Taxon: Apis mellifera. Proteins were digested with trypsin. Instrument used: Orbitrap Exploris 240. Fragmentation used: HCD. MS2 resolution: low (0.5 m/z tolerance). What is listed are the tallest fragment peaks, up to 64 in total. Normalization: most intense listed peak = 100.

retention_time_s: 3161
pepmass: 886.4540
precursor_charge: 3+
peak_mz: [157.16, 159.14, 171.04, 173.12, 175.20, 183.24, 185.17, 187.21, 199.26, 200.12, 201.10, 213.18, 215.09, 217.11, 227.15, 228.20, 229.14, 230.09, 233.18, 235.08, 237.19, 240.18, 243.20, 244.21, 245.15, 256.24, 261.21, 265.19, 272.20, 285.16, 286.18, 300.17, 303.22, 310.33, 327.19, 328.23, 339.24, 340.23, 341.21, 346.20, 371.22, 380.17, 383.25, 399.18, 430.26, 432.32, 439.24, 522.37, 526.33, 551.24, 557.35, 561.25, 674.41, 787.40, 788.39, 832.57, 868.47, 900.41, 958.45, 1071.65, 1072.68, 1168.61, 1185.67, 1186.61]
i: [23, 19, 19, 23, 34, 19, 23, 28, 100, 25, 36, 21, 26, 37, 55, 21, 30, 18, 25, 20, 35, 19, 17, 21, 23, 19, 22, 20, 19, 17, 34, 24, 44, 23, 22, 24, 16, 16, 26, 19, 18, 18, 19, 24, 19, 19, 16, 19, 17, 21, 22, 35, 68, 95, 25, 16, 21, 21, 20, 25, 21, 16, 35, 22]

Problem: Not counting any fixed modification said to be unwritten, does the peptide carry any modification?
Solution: No.

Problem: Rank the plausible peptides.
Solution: LITYFEQFDTTINNGLLLEEQR (prob. 0.99)

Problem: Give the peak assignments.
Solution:
- y1-H2O, 157.16
- y1, 175.20
- a2, 199.26
- y3++, 217.11
- b2, 227.15
- y2-H2O, 285.16
- y2-NH3, 286.18
- a3, 300.17
- y2, 303.22
- b3-H2O, 310.33
- b3, 328.23
- y3, 432.32
- y4, 561.25
- y5, 674.41
- y6, 787.40
- y6 isotope, 788.39
- y7, 900.41
- y9, 1071.65
- y9 isotope, 1072.68
- y10-NH3, 1168.61
- y10, 1185.67
- y10 isotope, 1186.61

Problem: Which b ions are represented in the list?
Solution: b2 and b3.